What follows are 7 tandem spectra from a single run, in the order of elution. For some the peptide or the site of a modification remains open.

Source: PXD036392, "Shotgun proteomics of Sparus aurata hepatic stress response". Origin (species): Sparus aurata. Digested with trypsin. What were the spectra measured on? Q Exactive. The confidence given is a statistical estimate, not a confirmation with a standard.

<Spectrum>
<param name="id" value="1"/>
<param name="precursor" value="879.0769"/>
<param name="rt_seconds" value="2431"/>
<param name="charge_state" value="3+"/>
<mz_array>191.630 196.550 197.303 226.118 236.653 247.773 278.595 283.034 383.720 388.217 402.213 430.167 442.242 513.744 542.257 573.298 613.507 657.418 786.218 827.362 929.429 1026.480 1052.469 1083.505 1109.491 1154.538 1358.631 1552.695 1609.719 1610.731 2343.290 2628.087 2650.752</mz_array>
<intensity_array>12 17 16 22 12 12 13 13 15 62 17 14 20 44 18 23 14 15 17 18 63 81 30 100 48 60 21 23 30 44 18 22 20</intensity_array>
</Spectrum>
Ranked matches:
  GAP[Oxidation]GDRGEAGPAGPAGFAGPP[Oxidation]GADGQP[Oxidation]GAK | uncertain
Peak identities: 226.118 int. AGP, 388.217 y4, 513.744 y11(2+), 542.257 y12(2+), 573.298 y6, 827.362 b9, 929.429 y10, 1026.480 y11, 1052.469 b12, 1083.505 y12, 1109.491 b13, 1154.538 y13, 1358.631 y15, 1552.695 b18, 1609.719 b19, 1610.731 b19 iso1

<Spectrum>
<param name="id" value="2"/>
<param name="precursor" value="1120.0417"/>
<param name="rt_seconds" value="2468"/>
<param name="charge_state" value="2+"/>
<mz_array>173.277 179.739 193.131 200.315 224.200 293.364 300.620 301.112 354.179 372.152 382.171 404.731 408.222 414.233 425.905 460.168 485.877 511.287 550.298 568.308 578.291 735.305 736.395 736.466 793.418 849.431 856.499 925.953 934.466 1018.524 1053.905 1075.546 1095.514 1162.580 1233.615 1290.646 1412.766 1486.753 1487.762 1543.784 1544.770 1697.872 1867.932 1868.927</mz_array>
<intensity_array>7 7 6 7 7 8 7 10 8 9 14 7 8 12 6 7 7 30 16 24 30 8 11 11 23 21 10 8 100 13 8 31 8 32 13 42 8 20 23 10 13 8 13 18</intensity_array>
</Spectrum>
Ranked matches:
  GDAGAP[Oxidation]GPGGPVGASGPQGPAGPP[Oxidation]GPK | favoured
Peak identities: 301.112 b4, 354.179 int. QGPA, 372.152 b5, 382.171 int. P[Oxidation]GPGG, 408.222 int. PGGPV, 414.233 y4, 511.287 y5, 568.308 y6, 735.305 b10-H2O, 736.395 y8, 793.418 y9, 849.431 y20(2+), 925.953 y22-NH3(2+), 934.466 y22(2+), 1018.524 y11, 1075.546 y12, 1162.580 y13, 1233.615 y14, 1290.646 y15, 1486.753 y17, 1487.762 y17 iso1, 1543.784 y18, 1697.872 y20, 1867.932 y22, 1868.927 y22 iso1

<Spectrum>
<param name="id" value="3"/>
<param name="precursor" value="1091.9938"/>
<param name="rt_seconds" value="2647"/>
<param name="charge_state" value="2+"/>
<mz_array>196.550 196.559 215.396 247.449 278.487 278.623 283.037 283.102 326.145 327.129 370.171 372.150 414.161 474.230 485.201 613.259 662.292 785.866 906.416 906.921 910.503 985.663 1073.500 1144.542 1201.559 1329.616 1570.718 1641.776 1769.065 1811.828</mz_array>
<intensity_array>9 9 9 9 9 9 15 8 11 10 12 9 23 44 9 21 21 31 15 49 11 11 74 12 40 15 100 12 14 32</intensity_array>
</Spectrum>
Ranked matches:
  GDAGAP[Oxidation]GAP[Oxidation]GAQGAP[Oxidation]GLQGMP[Oxidation]GER | uncertain
Peak identities: 283.102 b4-H2O, 370.171 int. P[Oxidation]GAQ, 372.150 b5, 474.230 y4, 485.201 b6, 613.259 b8, 662.292 y6, 785.866 y16(2+), 906.416 y19(2+), 1073.500 y10, 1144.542 y11, 1201.559 y12, 1329.616 y13, 1570.718 y16, 1641.776 y17, 1811.828 y19

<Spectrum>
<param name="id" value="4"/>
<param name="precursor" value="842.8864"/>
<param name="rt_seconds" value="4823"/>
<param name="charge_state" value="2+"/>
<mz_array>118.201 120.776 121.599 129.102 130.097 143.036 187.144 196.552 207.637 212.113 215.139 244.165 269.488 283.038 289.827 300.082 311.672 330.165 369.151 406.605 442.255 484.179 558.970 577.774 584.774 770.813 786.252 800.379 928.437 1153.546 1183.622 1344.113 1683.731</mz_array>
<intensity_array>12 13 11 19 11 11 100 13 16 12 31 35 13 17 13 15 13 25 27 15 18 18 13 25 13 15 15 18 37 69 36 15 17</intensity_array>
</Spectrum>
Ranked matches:
  TIDSDPQGAFC[Carbamidomethyl]FQAK | probable
Peak identities: 129.102 y1-H2O, 187.144 a2, 215.139 b2, 330.165 b3, 800.379 y6, 928.437 y8, 1153.546 y10

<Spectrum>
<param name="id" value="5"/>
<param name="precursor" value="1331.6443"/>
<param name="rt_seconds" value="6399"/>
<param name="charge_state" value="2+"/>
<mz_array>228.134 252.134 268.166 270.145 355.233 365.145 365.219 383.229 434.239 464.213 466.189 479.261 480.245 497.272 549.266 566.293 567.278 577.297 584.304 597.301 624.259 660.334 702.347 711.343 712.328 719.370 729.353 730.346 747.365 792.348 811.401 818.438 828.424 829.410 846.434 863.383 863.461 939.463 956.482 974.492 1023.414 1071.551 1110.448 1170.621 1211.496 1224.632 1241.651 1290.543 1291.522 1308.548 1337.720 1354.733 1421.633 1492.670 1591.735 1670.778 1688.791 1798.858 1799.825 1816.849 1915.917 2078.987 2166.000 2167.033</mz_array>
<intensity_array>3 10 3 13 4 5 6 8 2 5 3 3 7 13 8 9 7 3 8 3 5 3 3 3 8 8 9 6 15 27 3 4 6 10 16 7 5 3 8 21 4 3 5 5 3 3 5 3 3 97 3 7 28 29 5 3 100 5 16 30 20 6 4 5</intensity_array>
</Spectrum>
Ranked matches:
  PATLNSYVQPVALPTSC[Carbamidomethyl]APAGTMC[Carbamidomethyl]R | secure
Peak identities: 228.134 int. LN, 252.134 b3-H2O, 268.166 int. PVA, 270.145 b3, 355.233 a4, 365.145 int. NSY, 365.219 b4-H2O, 383.229 b4, 464.213 int. NSYV, 466.189 y3, 479.261 b5-H2O, 480.245 b5-NH3, 497.272 b5, 566.293 b6-H2O, 567.278 b6-NH3, 584.304 b6, 624.259 y5, 719.370 a7, 729.353 b7-H2O, 730.346 b7-NH3, 747.365 b7, 792.348 y7, 818.438 a8, 828.424 b8-H2O, 829.410 b8-NH3, 846.434 b8, 863.383 y8, 956.482 b9-H2O, 974.492 b9, 1023.414 y9, 1071.551 b10, 1110.448 y10, 1170.621 b11, 1211.496 y11, 1224.632 b12-NH3, 1241.651 b12, 1290.543 y12-H2O, 1291.522 y12-NH3, 1308.548 y12, 1337.720 b13-NH3, 1354.733 b13, 1421.633 y13, 1492.670 y14, 1591.735 y15, 1670.778 y16-H2O, 1688.791 y16, 1799.825 y17-NH3, 1816.849 y17, 1915.917 y18, 2078.987 y19, 2166.000 y20

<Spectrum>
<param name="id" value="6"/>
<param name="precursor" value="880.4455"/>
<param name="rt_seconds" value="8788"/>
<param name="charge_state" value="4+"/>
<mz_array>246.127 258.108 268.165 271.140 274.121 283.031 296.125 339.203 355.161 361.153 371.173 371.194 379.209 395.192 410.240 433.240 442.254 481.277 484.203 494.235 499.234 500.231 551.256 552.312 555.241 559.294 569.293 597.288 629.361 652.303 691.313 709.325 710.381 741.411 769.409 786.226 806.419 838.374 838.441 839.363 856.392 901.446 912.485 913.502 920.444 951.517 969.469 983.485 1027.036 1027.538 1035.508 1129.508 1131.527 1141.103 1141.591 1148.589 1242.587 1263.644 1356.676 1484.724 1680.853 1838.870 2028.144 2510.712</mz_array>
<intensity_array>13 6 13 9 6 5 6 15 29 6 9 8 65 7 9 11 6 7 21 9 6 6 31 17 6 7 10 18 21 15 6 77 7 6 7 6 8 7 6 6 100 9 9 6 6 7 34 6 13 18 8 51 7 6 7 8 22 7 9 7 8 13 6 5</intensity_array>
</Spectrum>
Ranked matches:
  EVKPESVSLC[Carbamidomethyl]PLGAAAAPEQELLC[Carbamidomethyl]IFGTGDFGR | probable
Peak identities: 246.127 int. LC[Carbamidomethyl]-CO, 258.108 int. EQ, 268.165 int. PLG, 271.140 int. GAAA, 274.121 int. LC[Carbamidomethyl], 339.203 b3-H2O, 355.161 int. PEQ, 361.153 int. SLC[Carbamidomethyl], 371.173 int. LC[Carbamidomethyl]P, 371.194 int. QEL, 379.209 y3, 410.240 int. PLGAA, 481.277 int. PLGAAA, 484.203 int. PEQE, 494.235 y4, 500.231 int. EQEL, 551.256 y5, 597.288 int. PEQEL, 652.303 y6, 691.313 y7-H2O, 709.325 y7, 741.411 a7, 769.409 b7, 838.374 y8-H2O, 839.363 y8-NH3, 856.392 y8, 951.517 b9-H2O, 969.469 y9, 1129.508 y10, 1242.587 y11, 1484.724 y13, 1680.853 b17, 1838.870 y16

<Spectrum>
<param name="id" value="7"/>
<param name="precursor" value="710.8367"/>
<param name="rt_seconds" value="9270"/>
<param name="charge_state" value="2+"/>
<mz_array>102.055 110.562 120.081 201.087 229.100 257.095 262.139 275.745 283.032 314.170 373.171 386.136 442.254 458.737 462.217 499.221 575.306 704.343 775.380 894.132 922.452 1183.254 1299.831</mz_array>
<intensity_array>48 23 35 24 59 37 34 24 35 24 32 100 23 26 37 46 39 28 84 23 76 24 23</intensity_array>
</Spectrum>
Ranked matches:
  C[Pyro-carbamidomethyl]LELFAELAEDK | favoured
Peak identities: 102.055 E immonium, 120.081 F immonium, 201.087 int. AE, 229.100 a2, 257.095 b2, 262.139 y2, 314.170 int. AEL, 373.171 y3-H2O, 386.136 b3, 462.217 y4, 499.221 b4, 575.306 y5, 704.343 y6, 775.380 y7, 922.452 y8